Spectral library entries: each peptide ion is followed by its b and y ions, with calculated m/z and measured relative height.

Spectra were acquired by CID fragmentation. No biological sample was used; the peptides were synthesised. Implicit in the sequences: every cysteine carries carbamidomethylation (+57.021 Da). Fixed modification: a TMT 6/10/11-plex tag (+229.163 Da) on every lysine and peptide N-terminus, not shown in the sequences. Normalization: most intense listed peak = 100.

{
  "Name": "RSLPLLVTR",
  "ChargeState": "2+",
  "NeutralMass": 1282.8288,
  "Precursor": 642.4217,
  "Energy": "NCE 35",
  "ms2": [[276.167,6.3,"y2"],[301.205,1.1,"y5(2+)"],[342.224,2.1,"b4(2+)"],[349.732,1.1,"y6(2+)"],[375.235,5.3,"y3"],[386.271,37.9,"b1"],[398.766,8.4,"b5(2+)"],[455.308,54.7,"b6(2+)"],[473.303,9.5,"b2"],[488.319,9.5,"y4"],[504.842,66.3,"b7(2+)"],[555.366,60.0,"b8(2+)"],[586.387,15.8,"b3"],[601.403,5.3,"y5"],[683.440,2.1,"b4"],[698.456,22.1,"y6"],[796.524,14.7,"b5"],[811.540,32.6,"y7"],[898.572,100.0,"y8"],[909.608,31.6,"b6"],[1008.677,31.6,"b7"],[1109.724,53.7,"b8"]]
}

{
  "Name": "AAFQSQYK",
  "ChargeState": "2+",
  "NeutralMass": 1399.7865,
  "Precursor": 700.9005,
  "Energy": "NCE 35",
  "ms2": [[301.207,51.0,"b1"],[372.244,62.0,"b2"],[376.276,56.0,"y1"],[519.313,54.0,"b3"],[539.339,65.0,"y2"],[647.371,80.0,"b4"],[667.398,35.0,"y3"],[734.403,28.0,"b5"],[754.430,100.0,"y4"],[862.462,47.0,"b6"],[882.488,60.0,"y5"],[1025.525,46.0,"b7"],[1029.557,88.0,"y6"],[1100.594,87.0,"y7"]]
}

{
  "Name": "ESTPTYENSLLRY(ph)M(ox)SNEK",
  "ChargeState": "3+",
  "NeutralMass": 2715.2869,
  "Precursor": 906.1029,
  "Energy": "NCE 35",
  "ms2": [[359.213,13.0,"b1"],[376.276,25.0,"y1"],[446.245,11.0,"b2"],[505.318,7.0,"y2"],[547.292,17.0,"b3"],[548.733,7.0,"y6(2+)"],[619.361,13.0,"y3"],[626.783,4.0,"y7(2+)"],[644.345,3.0,"b4"],[683.325,4.0,"y8(2+)"],[706.393,9.0,"y4"],[739.867,4.0,"y9(2+)"],[745.393,7.0,"b5"],[783.383,8.0,"y10(2+)"],[810.925,15.0,"b12(2+)"],[840.405,34.0,"y11(2+)"],[853.429,100.0,"y5"],[908.456,2.0,"b6"],[932.440,13.0,"b13(2+)"],[986.458,3.0,"y13(2+)"],[1005.958,4.0,"b14(2+)"],[1036.982,9.0,"y14(2+)"],[1037.499,30.0,"b7"],[1049.474,5.0,"b15(2+)"],[1085.508,27.0,"y15(2+)"],[1096.458,6.0,"y6"],[1106.495,9.0,"b16(2+)"],[1136.032,8.0,"y16(2+)"],[1151.542,8.0,"b8"],[1171.016,18.0,"b17(2+)"],[1179.548,21.0,"y17(2+)"],[1238.574,6.0,"b9"],[1252.559,4.0,"y7"],[1351.658,4.0,"b10"],[1464.742,5.0,"b11"]]
}

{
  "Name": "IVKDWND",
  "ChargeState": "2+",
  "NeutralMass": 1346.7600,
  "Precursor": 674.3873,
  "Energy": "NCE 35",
  "ms2": [[343.254,7.0,"b1"],[442.323,4.0,"b2"],[457.807,100.0,"b4(2+)"],[550.847,8.0,"b5(2+)"],[607.869,23.0,"b6(2+)"],[906.452,5.0,"y5"],[914.608,3.0,"b4"],[1005.520,10.0,"y6"],[1100.687,1.0,"b5"]]
}

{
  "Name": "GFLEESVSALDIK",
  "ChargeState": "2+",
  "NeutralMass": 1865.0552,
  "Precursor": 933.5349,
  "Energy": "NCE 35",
  "ms2": [[287.192,3.0,"b1"],[376.276,23.0,"y1"],[434.260,12.0,"b2"],[489.360,94.0,"y2"],[547.344,14.0,"b3"],[604.387,17.0,"y3"],[676.387,28.0,"b4"],[716.908,1.0,"y11(2+)"],[717.471,13.0,"y4"],[788.508,13.0,"y5"],[805.429,30.0,"b5"],[875.540,38.0,"y6"],[892.461,22.0,"b6"],[974.608,14.0,"y7"],[991.530,23.0,"b7"],[1061.640,26.0,"y8"],[1078.562,14.0,"b8"],[1149.599,11.0,"b9"],[1190.683,19.0,"y9"],[1262.683,18.0,"b10"],[1319.726,13.0,"y10"],[1377.710,100.0,"b11"],[1432.810,9.0,"y11"],[1490.794,15.0,"b12"],[1579.878,3.0,"y12"]]
}

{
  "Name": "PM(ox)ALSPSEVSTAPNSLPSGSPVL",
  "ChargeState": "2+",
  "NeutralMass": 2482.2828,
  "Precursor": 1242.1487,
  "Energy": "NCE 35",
  "ms2": [[415.255,1.0,"y4"],[472.277,1.0,"y5"],[559.309,1.0,"y6"],[656.361,55.0,"y7"],[658.380,4.0,"b4"],[745.412,8.0,"b5"],[769.445,5.0,"y8"],[842.464,1.0,"b6"],[856.477,4.0,"y9"],[929.496,3.0,"b7"],[970.520,1.0,"y10"],[1058.539,6.0,"b8"],[1067.573,100.0,"y11"],[1138.610,31.0,"y12"],[1157.607,29.0,"b9"],[1326.690,16.0,"y14"],[1345.687,32.0,"b11"],[1416.724,96.0,"b12"],[1425.758,3.0,"y15"],[1554.801,2.0,"y16"],[1627.820,4.0,"b14"],[1714.852,3.0,"b15"],[1738.886,3.0,"y18"],[1827.936,38.0,"b16"]]
}

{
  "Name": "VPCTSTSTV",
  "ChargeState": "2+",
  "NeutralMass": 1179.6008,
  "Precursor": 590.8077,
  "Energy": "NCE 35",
  "ms2": [[219.134,26.7,"y2"],[306.166,13.3,"y3"],[329.239,86.6,"b1"],[407.214,13.3,"y4"],[494.246,26.7,"y5"],[687.370,13.3,"b4"],[774.402,20.0,"b5"],[852.377,100.0,"y8"],[875.449,40.0,"b6"],[962.481,60.0,"b7"]]
}

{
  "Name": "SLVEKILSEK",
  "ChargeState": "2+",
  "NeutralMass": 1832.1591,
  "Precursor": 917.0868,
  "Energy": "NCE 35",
  "ms2": [[317.202,14.0,"b1"],[376.276,100.0,"y1"],[430.286,37.0,"b2"],[505.318,25.0,"y2"],[508.331,9.0,"b5(2+)"],[529.355,32.0,"b3"],[564.873,18.0,"b6(2+)"],[588.392,60.0,"y6(2+)"],[592.350,79.0,"y3"],[621.415,21.0,"b7(2+)"],[652.913,19.0,"y7(2+)"],[658.397,45.0,"b4"],[664.931,10.0,"b8(2+)"],[702.447,18.0,"y8(2+)"],[705.434,66.0,"y4"],[729.453,27.0,"b9(2+)"],[758.989,39.0,"y9(2+)"],[818.518,50.0,"y5"],[1015.655,66.0,"b5"],[1128.739,63.0,"b6"],[1175.776,57.0,"y6"],[1241.823,83.0,"b7"],[1304.819,51.0,"y7"],[1328.855,21.0,"b8"],[1403.887,28.0,"y8"],[1457.898,61.0,"b9"],[1516.971,9.0,"y9"]]
}

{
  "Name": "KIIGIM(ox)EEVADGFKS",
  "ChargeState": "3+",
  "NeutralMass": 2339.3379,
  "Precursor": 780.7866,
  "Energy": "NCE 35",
  "ms2": [[294.218,2.3,"b1(2+)"],[350.760,6.8,"b2(2+)"],[407.302,13.6,"b3(2+)"],[435.812,15.9,"b4(2+)"],[463.308,18.2,"y2"],[492.355,20.5,"b5(2+)"],[565.872,25.0,"b6(2+)"],[587.428,9.1,"b1"],[610.376,15.9,"y3"],[630.393,29.5,"b7(2+)"],[667.398,95.5,"y4"],[679.329,6.8,"y10(2+)"],[694.915,70.5,"b8(2+)"],[700.512,11.4,"b2"],[735.871,6.8,"y11(2+)"],[744.449,100.0,"b9(2+)"],[764.382,6.8,"y12(2+)"],[782.425,4.5,"y5"],[813.596,6.8,"b3"],[837.481,75.0,"b11(2+)"],[853.462,79.5,"y6"],[865.992,22.7,"b12(2+)"],[870.618,6.8,"b4"],[939.526,13.6,"b13(2+)"],[952.530,29.5,"y7"],[983.702,11.4,"b5"],[1081.573,11.4,"y8"],[1130.737,4.5,"b6"],[1210.615,6.8,"y9"],[1357.651,2.3,"y10"]]
}

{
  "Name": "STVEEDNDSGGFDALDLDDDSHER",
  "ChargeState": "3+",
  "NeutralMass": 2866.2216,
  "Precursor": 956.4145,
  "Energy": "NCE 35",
  "ms2": [[304.162,2.2,"y2"],[317.202,2.2,"b1"],[418.250,6.5,"b2"],[441.220,6.5,"y3"],[493.712,21.7,"y8(2+)"],[517.318,30.4,"b3"],[528.253,30.4,"y4"],[607.768,8.7,"y10(2+)"],[643.279,63.0,"y5"],[646.361,37.0,"b4"],[700.800,10.9,"y12(2+)"],[758.306,43.5,"y6"],[774.334,19.6,"y13(2+)"],[775.404,39.1,"b5"],[802.845,10.9,"y14(2+)"],[873.333,65.2,"y7"],[874.872,17.4,"y16(2+)"],[890.430,47.8,"b6"],[932.385,13.0,"y17(2+)"],[986.417,50.0,"y8"],[989.406,21.7,"y18(2+)"],[1004.473,23.9,"b7"],[1046.920,6.5,"y19(2+)"],[1101.444,100.0,"y9"],[1111.441,8.7,"y20(2+)"],[1119.500,63.0,"b8"],[1175.963,2.2,"y21(2+)"],[1206.532,30.4,"b9"],[1214.528,45.7,"y10"],[1225.497,4.3,"y22(2+)"],[1263.554,17.4,"b10"],[1276.021,4.3,"y23(2+)"],[1285.566,23.9,"y11"],[1320.575,28.3,"b11"],[1347.062,10.9,"b23(2+)"],[1400.592,26.1,"y12"],[1467.644,15.2,"b12"],[1547.661,4.3,"y13"],[1582.671,23.9,"b13"],[1604.682,4.3,"y14"],[1653.708,8.7,"b14"],[1661.704,4.3,"y15"],[1748.736,2.2,"y16"],[1766.792,6.5,"b15"],[1881.819,10.9,"b16"]]
}

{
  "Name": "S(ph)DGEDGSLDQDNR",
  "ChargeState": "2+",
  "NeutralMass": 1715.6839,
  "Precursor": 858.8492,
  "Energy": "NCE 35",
  "ms2": [[289.162,21.0,"y2"],[397.169,5.0,"b1"],[404.189,2.0,"y3"],[452.710,1.0,"y8(2+)"],[512.195,24.0,"b2"],[532.247,47.0,"y4"],[569.217,6.0,"b3"],[574.744,2.0,"y10(2+)"],[603.255,2.0,"y11(2+)"],[647.274,11.0,"y5"],[660.769,4.0,"y12(2+)"],[698.260,11.0,"b4"],[760.358,32.0,"y6"],[813.286,94.0,"b5"],[847.390,4.0,"y7"],[870.308,3.0,"b6"],[904.412,100.0,"y8"],[957.340,2.0,"b7"],[1019.439,16.0,"y9"],[1070.424,6.0,"b8"],[1148.481,3.0,"y10"],[1185.451,30.0,"b9"],[1205.503,44.0,"y11"],[1313.510,3.0,"b10"],[1320.530,7.0,"y12"],[1428.536,20.0,"b11"],[1542.579,5.0,"b12"]]
}

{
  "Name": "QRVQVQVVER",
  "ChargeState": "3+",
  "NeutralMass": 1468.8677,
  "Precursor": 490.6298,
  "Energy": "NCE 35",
  "ms2": [[175.119,28.0,"y1"],[251.653,2.0,"y4(2+)"],[257.669,7.0,"b2(2+)"],[304.162,4.0,"y2"],[307.203,5.0,"b3(2+)"],[358.229,5.0,"b1"],[365.216,1.0,"y6(2+)"],[371.232,12.0,"b4(2+)"],[403.230,15.0,"y3"],[420.766,8.0,"b5(2+)"],[429.246,4.0,"y7(2+)"],[478.780,5.0,"y8(2+)"],[502.298,19.0,"y4"],[514.330,1.0,"b2"],[534.330,81.0,"b7(2+)"],[556.830,3.0,"y9(2+)"],[583.864,78.0,"b8(2+)"],[613.398,12.0,"b3"],[630.357,24.0,"y5"],[648.385,100.0,"b9(2+)"],[729.425,15.0,"y6"],[741.457,2.0,"b4"],[840.525,4.0,"b5"],[857.484,4.0,"y7"],[956.552,4.0,"y8"],[968.584,3.0,"b6"],[1067.652,3.0,"b7"]]
}